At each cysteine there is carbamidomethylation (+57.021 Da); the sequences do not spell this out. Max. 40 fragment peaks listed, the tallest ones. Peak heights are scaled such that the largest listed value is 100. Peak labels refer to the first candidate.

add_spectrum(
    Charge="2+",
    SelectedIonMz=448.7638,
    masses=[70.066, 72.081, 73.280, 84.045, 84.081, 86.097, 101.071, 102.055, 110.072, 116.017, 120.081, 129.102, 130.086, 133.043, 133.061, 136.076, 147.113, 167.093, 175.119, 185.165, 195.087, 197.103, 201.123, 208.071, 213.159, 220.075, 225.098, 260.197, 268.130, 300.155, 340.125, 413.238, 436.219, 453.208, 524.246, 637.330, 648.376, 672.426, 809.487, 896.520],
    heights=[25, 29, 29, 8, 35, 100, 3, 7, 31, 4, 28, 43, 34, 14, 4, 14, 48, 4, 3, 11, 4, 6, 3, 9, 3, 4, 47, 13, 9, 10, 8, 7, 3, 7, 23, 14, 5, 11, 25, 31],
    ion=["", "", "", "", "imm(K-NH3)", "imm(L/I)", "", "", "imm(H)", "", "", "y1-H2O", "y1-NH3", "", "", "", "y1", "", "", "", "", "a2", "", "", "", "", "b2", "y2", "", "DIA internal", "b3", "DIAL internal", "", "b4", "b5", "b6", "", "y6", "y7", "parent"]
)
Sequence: SHDIALIK (very strong, 98%)
Modified residues: none
Formula: C40H69N11O12
Monoisotopic mass: 895.5127 Da
Error: +0.4 ppm
Explained intensity: 69%
Observed mass: 895.513 Da
Stretches of unproven order: none

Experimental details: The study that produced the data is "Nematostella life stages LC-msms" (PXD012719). Species sampled: Nematostella vectensis. Protein cleavage by trypsin. The mass spectrometer was Q Exactive. Peaks come from MaxQuant's processed lists, in which most multiply charged fragments are given as 1+.